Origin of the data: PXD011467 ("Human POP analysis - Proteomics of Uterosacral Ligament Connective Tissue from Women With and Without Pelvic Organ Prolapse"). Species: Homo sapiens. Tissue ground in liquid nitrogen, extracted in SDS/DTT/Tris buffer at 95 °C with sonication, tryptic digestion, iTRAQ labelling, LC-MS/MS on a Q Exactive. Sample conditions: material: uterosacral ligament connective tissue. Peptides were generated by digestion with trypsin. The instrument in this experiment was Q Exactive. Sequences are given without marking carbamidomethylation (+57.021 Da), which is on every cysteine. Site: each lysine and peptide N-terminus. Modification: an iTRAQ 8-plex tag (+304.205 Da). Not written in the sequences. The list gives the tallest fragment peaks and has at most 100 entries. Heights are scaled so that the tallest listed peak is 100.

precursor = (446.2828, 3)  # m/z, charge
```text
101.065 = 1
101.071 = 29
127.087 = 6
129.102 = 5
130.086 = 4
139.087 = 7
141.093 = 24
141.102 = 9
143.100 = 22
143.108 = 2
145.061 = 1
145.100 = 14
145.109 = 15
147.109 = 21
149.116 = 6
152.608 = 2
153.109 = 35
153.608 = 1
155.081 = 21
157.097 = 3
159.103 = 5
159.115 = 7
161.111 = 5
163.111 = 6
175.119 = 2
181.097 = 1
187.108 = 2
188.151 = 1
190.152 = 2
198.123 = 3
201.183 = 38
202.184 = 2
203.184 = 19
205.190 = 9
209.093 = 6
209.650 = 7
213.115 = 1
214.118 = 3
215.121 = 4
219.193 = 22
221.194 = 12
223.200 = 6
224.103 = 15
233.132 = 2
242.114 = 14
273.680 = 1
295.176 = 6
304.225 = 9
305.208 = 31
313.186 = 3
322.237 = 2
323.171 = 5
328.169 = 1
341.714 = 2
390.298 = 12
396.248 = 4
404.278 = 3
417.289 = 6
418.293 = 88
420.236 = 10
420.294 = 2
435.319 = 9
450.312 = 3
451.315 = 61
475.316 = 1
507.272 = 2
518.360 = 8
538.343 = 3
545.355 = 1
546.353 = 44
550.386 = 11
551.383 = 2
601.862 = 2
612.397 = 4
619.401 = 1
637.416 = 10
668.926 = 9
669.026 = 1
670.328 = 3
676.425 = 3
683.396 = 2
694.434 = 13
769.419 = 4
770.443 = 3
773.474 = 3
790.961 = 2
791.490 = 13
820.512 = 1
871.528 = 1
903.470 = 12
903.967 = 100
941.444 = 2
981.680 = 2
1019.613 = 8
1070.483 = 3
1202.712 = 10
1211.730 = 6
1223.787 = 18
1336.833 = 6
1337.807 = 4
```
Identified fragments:
m/z 418.293: b1
m/z 451.315: y1
m/z 546.353: b2
m/z 305.208: intact tag
m/z 101.071: imm(Q)
m/z 224.103: int. PGS-H2O
m/z 242.114: int. PGS
m/z 791.490: y5
m/z 694.434: y4
m/z 390.298: a1
m/z 550.386: y2
m/z 637.416: y3
m/z 518.360: a2
m/z 1336.833: prec
m/z 396.248: y5^2
m/z 676.425: y4-H2O
m/z 773.474: y5-H2O
m/z 683.396: b4-NH3
m/z 619.401: y3-H2O
Call: LQPGSVK
Probability correct: 0.99
Mods: only the fixed ones
Bonds covered: 6 of 6
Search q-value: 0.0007
Neutral mass: 1335.827 Da
Order not fixed by the main ion series: none